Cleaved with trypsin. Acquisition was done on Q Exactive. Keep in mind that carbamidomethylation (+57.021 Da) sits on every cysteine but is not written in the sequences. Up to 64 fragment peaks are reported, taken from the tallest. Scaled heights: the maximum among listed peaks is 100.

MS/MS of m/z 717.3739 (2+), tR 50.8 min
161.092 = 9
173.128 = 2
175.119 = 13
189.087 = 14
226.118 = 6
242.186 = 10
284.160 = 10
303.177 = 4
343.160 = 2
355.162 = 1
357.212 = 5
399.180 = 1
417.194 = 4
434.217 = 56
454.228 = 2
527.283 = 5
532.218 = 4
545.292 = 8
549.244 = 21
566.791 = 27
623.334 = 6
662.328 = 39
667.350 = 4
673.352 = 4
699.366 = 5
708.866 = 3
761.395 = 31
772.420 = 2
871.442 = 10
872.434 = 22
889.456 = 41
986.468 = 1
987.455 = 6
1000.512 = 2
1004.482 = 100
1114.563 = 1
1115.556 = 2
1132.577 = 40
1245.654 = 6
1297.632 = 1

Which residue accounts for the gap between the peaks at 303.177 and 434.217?
A difference of 131.040 is observed; it matches methionine (M), residue mass 131.040.

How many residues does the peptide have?
12 residues long.

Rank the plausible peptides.
TSIKDQVIDMQR (firm)

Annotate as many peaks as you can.
| m/z | ion |
|---|---|
| 1004.48 | y8 |
| 434.22 | y3 |
| 889.46 | y7 |
| 1132.58 | y9 |
| 662.33 | y5 |
| 761.40 | y6 |
| 566.79 | y9^2+ |
| 872.43 | y7-NH3 |
| 549.24 | y4 |
| 189.09 | b2 |
| 175.12 | y1 |
| 871.44 | y7-H2O |
| 284.16 | b3-H2O |
| 242.19 | int(IK) |
| 161.09 | a2 |
| 545.29 | b5 |
| 1245.65 | y10 |
| 987.46 | y8-NH3 |
| 623.33 | y10^2+ |
| 357.21 | int(IKD) |
| 527.28 | b5-H2O |
| 532.22 | y4-NH3 |
| 417.19 | y3-NH3 |
| 673.35 | b6 |
| 303.18 | y2 |
| 708.87 | prec-NH3^2+ |
| 343.16 | int(DQV) |
| 1115.56 | y9-NH3 |
| 772.42 | b7 |
| 986.47 | y8-H2O |